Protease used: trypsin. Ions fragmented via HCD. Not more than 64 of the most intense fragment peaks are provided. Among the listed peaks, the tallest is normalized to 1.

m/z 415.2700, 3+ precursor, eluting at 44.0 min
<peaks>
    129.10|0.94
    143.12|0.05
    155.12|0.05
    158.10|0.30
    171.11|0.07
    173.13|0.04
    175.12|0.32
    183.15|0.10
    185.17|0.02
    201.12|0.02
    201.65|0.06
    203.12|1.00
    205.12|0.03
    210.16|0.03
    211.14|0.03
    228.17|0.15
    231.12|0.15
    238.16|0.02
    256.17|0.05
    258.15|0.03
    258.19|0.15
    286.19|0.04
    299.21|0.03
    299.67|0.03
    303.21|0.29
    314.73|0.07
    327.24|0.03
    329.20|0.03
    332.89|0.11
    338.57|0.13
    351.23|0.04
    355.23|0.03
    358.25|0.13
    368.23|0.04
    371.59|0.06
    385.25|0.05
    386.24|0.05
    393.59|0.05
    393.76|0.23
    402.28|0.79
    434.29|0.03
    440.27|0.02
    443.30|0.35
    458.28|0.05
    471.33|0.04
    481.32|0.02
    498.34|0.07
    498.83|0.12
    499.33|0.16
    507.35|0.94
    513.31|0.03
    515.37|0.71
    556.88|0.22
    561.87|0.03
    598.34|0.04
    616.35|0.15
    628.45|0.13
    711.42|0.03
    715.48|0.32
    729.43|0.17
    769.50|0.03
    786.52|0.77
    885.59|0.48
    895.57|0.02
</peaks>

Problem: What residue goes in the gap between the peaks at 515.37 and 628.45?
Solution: The match is leucine or isoleucine (L/I): gap 113.08, residue mass 113.08.

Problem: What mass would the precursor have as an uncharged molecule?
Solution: 1242.788 Da, obtained as 3 × (m/z − 1.00728).

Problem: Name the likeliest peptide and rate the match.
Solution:
  MVKVASLLVKR (near certain, 99%)

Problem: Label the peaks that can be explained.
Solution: 143.12 int(VA-CO) | 171.11 int(VA) | 173.13 int(SL-CO) | 175.12 y1 | 201.12 int(SL) | 201.65 y3++ | 203.12 a2 | 228.17 int(VK) | 231.12 b2 | 258.15 int(VAS) | 258.19 y4++ | 286.19 y2-NH3 | 299.21 int(KVA) | 299.67 b6-H2O++ | 303.21 y2 | 314.73 y5++ | 327.24 int(VKV) | 338.57 y9+++ | 358.25 y6++ | 371.59 y10+++ | 386.24 int(KVAS) | 393.76 y7++ | 402.28 y3 | 434.29 y8-H2O++ | 440.27 b4-H2O | 443.30 y8++ | 458.28 b4 | 498.34 y4-NH3 | 498.83 y9-NH3++ | 507.35 y9++ | 515.37 y4 | 556.88 y10++ | 598.34 b6-H2O | 616.35 b6 | 628.45 y5 | 711.42 b7-H2O | 715.48 y6 | 729.43 b7 | 769.50 y7-NH3 | 786.52 y7 | 885.59 y8